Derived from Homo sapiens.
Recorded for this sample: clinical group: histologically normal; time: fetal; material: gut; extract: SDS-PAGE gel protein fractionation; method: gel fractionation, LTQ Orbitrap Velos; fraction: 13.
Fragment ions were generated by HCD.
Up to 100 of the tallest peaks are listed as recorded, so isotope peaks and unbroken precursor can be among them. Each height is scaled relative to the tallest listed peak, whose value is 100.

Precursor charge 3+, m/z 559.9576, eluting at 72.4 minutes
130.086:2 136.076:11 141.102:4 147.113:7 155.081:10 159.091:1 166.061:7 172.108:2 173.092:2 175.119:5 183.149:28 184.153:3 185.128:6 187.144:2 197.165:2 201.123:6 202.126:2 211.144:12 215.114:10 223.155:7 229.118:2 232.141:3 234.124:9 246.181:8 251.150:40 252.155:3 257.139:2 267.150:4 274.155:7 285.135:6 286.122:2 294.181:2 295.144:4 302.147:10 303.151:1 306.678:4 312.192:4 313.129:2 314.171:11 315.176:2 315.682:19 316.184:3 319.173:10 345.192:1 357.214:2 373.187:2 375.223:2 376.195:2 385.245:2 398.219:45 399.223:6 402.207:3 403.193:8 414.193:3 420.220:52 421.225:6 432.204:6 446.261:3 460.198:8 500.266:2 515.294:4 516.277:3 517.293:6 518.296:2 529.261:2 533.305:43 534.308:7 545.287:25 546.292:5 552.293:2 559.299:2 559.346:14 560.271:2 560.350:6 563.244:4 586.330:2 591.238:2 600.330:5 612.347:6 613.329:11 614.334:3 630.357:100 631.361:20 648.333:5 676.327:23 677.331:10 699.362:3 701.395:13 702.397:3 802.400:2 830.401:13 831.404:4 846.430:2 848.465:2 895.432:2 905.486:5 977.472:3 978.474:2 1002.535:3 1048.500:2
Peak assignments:
232.141,y2 +RG
319.173,y3 +S
420.220,y4 +T
533.305,y5 +L
630.357,y6 +P
315.682,y6++
701.395,y7 +A
848.465,y8 +F
905.486,y9 +G
1002.535,y10 +P
251.150,b2 +LH
398.219,b3 +F
545.287,b4 +F
676.327,b5 +M
830.401,b7 +PG
977.472,b8 +F
1048.500,b9 +A
215.114,y2-NH3
302.147,y3-NH3
402.207,y4-H2O
403.193,y4-NH3
515.294,y5-H2O
516.277,y5-NH3
612.347,y6-H2O
613.329,y6-NH3
306.678,y6-H2O++
223.155,a2
517.293,a4
648.333,a5
155.081,internal PG
183.149,internal PL-CO
211.144,internal PL
257.139,internal HF-CO
267.150,internal FF-CO
285.135,internal HF
286.122,internal MPG
294.181,internal PLT-H2O
295.144,internal FF
312.192,internal PLT
373.187,internal PGFA
399.223,internal PLTS
432.204,internal HFF
563.244,internal HFFM
184.153,internal PL-CO isotope
252.155,b2 isotope
303.151,y3-NH3 isotope
316.184,y6++ isotope
421.225,y4 isotope
518.296,a4 isotope
534.308,y5 isotope
546.292,b4 isotope
614.334,y6-NH3 isotope
631.361,y6 isotope
677.331,b5 isotope
702.397,y7 isotope
831.404,b7 isotope
978.474,b8 isotope
Suggested sequence: LHFFMPGFAPLTSRG
Confidence: confident
Modifications: none
Molecular formula: C80H116N20O18S
Theoretical neutral mass: 1676.8497 Da
Error: +0.7 ppm
Observed mass: 1676.851 Da
Residues the ladder does not order: L1-H2, R14-G15